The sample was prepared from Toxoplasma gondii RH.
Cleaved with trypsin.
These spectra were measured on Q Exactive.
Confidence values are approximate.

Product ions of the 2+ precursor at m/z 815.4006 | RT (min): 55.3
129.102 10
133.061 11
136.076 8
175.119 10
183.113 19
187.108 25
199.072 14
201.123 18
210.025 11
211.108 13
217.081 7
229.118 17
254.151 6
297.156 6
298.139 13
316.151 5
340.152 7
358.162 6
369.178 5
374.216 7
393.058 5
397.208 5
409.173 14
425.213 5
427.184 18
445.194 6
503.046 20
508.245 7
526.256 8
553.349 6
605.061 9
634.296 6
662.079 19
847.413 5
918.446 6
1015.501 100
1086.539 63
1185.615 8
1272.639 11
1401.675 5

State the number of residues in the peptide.
The peptide has 15 residues.

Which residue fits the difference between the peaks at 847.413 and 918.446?
The residue mass of alanine (A) is 71.037, which matches the gap of 71.033.

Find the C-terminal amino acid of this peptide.
R = arginine.

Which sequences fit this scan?
EVESVAPANVMEQAR (prob. 0.99)

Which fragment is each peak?
y(1)	175.119
y(3)	374.216
y(5)	634.296
y(7)	847.413
y(8)	918.446
y(9)	1015.501
y(10)	1086.539
y(11)	1185.615
y(12)	1272.639
y(13)	1401.675
b(2)	229.118
b(3)	358.162
b(4)	445.194
b(2)-H2O	211.108
b(3)-H2O	340.152
b(4)-H2O	427.184
b(5)-H2O	526.256
a(2)	201.123
int SV	187.108
int ES-H2O	199.072
int ES	217.081
int VES-H2O	298.139
int VES	316.151

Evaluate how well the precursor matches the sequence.
Theoretical m/z = 815.3987, thus error = +2.3 ppm.

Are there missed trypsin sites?
None.

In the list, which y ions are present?
y1, y3, y5, y7, y8, y9, y10, y11, y12 and y13.

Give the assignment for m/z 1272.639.
The signal at m/z 1272.639 corresponds to y(12), namely the last 12 residues (SVAPANVMEQAR), charge 1+.